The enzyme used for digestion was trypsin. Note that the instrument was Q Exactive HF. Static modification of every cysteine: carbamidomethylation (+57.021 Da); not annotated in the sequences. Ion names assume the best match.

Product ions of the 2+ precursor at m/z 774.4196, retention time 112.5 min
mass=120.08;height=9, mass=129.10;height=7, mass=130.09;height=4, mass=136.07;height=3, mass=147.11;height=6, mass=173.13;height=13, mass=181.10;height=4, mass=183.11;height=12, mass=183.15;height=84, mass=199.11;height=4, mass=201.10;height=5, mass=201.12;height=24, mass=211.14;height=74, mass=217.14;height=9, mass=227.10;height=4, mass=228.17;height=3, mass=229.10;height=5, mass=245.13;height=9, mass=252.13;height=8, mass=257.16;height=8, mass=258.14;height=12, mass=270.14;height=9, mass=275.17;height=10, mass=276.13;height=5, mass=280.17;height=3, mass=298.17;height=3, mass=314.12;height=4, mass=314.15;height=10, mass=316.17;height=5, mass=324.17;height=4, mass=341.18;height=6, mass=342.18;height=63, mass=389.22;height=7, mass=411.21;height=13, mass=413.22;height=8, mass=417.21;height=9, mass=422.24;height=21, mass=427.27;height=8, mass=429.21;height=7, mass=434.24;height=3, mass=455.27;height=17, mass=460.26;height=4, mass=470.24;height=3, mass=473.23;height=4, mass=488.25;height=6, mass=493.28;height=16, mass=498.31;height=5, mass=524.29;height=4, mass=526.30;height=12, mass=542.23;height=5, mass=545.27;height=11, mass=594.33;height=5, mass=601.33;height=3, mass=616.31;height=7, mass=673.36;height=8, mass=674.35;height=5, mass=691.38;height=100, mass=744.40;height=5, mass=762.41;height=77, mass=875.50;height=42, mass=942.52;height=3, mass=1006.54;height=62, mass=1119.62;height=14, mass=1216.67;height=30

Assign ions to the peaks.
y1+	147.11
y2+	275.17
y3+	422.24
y4+	493.28
y5+	594.33
y6+	691.38
y7+	762.41
y8+	875.50
y9+	1006.54
y10+	1119.62
y11+	1216.67
y12++	674.35
b2+	201.12
b4+	429.21
y1-H2O+	129.10
y1-NH3+	130.09
y2-H2O+	257.16
y2-NH3+	258.14
y6-H2O+	673.36
y7-H2O+	744.40
b2-H2O+	183.11
b3-H2O+	314.15
b4-H2O+	411.21
b5-H2O+	524.29
a2+	173.13
int. PT-H2O	181.10
int. PI-CO	183.15
int. PT	199.11
int. MP-CO	201.10
int. PI	211.14
int. IM-CO	217.14
int. MP	229.10
int. IM	245.13
int. APT-H2O	252.13
int. APT	270.14
int. FQ	276.13
int. MIA	316.17
int. APTA	341.18
int. MPI	342.18
int. MIAP	413.22
int. PTAF	417.21
int. PIMI	455.27
int. MPIM	473.23
int. PIMIA	526.30
int. PTAFQ	545.27
imm. F	120.08

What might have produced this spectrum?
1. ISMPIMIAPTAFQK - near certain

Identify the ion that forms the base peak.
The ion at m/z 691.38 is y6+, corresponding to the last 6 residues (PTAFQK), charge 1+.

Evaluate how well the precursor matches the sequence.
Theory gives m/z 774.4198; the error is then -0.3 ppm.